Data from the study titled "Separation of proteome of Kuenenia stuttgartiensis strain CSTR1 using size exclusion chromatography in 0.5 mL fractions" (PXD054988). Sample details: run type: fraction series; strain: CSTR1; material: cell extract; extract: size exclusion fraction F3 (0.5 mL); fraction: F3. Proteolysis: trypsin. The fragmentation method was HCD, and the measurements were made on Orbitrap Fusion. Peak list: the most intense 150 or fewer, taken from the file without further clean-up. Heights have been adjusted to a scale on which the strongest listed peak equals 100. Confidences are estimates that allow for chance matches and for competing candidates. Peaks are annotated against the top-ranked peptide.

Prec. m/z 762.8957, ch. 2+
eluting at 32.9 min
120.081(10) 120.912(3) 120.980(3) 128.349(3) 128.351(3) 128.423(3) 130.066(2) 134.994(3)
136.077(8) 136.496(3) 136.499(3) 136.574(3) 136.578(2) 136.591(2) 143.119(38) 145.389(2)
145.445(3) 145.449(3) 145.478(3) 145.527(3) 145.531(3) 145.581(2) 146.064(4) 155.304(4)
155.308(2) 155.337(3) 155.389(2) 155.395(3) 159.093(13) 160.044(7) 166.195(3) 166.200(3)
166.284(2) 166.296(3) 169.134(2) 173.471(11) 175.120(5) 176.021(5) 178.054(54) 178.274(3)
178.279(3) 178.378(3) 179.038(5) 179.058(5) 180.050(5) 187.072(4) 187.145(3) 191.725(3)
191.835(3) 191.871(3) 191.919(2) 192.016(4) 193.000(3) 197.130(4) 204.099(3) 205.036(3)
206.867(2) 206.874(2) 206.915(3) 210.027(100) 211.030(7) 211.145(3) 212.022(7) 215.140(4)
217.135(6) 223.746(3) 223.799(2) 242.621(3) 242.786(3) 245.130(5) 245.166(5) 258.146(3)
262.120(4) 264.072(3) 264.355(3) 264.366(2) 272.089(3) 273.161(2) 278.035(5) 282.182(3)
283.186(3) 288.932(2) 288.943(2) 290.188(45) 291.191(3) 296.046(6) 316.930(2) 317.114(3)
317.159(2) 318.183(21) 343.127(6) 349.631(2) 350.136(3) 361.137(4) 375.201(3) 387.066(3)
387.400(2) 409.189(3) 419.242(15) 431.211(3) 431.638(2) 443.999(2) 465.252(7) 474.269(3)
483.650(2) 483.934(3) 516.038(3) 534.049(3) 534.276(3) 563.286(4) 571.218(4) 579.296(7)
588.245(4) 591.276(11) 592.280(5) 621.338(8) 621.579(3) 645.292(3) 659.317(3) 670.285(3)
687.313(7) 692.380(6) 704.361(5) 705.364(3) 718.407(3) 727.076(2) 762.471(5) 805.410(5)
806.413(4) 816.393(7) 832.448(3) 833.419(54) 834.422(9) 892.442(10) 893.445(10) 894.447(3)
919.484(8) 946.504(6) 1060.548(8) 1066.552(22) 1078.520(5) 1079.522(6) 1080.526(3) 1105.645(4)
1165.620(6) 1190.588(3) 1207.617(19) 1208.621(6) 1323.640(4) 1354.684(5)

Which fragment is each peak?
474.269 y4; 621.338 y5; 833.419 y7; 946.504 y8; 1060.548 y9; 1207.617 y10; 1354.684 y11; 318.183 b2; 465.252 b3; 579.296 b4; 692.380 b5; 816.393 y7-NH3; 1190.588 y10-NH3; 143.119 a1; 290.188 a2; 409.189 internal FFN; 588.245 internal PDFNN; 687.313 internal PDFNNV; 120.081 immonium F; 291.191 a2 isotope; 834.422 y7 isotope; 1208.621 y10 isotope

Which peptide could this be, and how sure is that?
[Carbamidomethyl]-LFFNIPDFNNVK [good]

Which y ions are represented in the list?
y4, y5, y7, y8, y9, y10 and y11.